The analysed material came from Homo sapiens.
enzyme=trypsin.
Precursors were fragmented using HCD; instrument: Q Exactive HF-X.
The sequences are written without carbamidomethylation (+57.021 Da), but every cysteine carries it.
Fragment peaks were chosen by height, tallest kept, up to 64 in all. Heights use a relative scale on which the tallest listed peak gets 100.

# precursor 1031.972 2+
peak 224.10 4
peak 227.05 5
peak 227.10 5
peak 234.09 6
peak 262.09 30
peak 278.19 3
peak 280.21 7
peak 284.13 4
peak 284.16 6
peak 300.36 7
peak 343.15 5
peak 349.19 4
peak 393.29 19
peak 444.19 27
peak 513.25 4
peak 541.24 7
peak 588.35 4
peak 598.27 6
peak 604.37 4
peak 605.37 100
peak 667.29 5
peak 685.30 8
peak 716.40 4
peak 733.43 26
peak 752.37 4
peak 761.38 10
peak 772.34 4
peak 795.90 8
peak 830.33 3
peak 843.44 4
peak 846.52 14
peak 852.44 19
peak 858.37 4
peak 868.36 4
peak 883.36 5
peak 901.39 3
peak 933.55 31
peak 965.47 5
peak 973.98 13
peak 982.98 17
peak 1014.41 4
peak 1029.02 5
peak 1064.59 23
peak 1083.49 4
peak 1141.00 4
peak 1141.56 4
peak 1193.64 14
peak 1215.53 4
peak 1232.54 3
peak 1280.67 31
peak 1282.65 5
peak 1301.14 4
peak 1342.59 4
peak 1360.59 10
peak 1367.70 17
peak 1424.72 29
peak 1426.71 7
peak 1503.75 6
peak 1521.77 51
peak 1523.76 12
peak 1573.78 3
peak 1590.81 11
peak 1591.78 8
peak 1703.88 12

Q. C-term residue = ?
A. Arginine, R.

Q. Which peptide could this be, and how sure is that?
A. TCLS(+79.97)PGSSEMSLQPDLVR(+6.02)
Estimated confidence: near certain

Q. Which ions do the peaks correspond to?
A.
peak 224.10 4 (n/a)
peak 227.05 5 (n/a)
peak 227.10 5 (n/a)
peak 234.09 6 (a2)
peak 262.09 30 (b2)
peak 278.19 3 (n/a)
peak 280.21 7 (y2)
peak 284.13 4 (n/a)
peak 284.16 6 (n/a)
peak 300.36 7 (n/a)
peak 343.15 5 (n/a)
peak 349.19 4 (n/a)
peak 393.29 19 (y3)
peak 444.19 27 (b4-H3PO4)
peak 513.25 4 (n/a)
peak 541.24 7 (b5-H3PO4)
peak 588.35 4 (y5-NH3)
peak 598.27 6 (b6-H3PO4)
peak 604.37 4 (n/a)
peak 605.37 100 (y5)
peak 667.29 5 (n/a)
peak 685.30 8 (b7-H3PO4)
peak 716.40 4 (y6-NH3)
peak 733.43 26 (y6)
peak 752.37 4 (n/a)
peak 761.38 10 (n/a)
peak 772.34 4 (b8-H3PO4)
peak 795.90 8 (y15-H3PO4++)
peak 830.33 3 (n/a)
peak 843.44 4 (n/a)
peak 846.52 14 (y7)
peak 852.44 19 (y16-H3PO4++)
peak 858.37 4 (n/a)
peak 868.36 4 (n/a)
peak 883.36 5 (n/a)
peak 901.39 3 (n/a)
peak 933.55 31 (y8)
peak 965.47 5 (n/a)
peak 973.98 13 (n/a)
peak 982.98 17 (precursor-H3PO4++)
peak 1014.41 4 (n/a)
peak 1029.02 5 (n/a)
peak 1064.59 23 (y9)
peak 1083.49 4 (n/a)
peak 1141.00 4 (n/a)
peak 1141.56 4 (n/a)
peak 1193.64 14 (y10)
peak 1215.53 4 (n/a)
peak 1232.54 3 (b12-H3PO4)
peak 1280.67 31 (y11)
peak 1282.65 5 (n/a)
peak 1301.14 4 (n/a)
peak 1342.59 4 (n/a)
peak 1360.59 10 (b13-H3PO4)
peak 1367.70 17 (y12)
peak 1424.72 29 (y13)
peak 1426.71 7 (n/a)
peak 1503.75 6 (n/a)
peak 1521.77 51 (y14)
peak 1523.76 12 (n/a)
peak 1573.78 3 (n/a)
peak 1590.81 11 (y15-H3PO4)
peak 1591.78 8 (n/a)
peak 1703.88 12 (y16-H3PO4)

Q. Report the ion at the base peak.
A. m/z 605.37 represents y5, namely the last 5 residues (PDLVR), charge 1+.

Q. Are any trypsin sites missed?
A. None.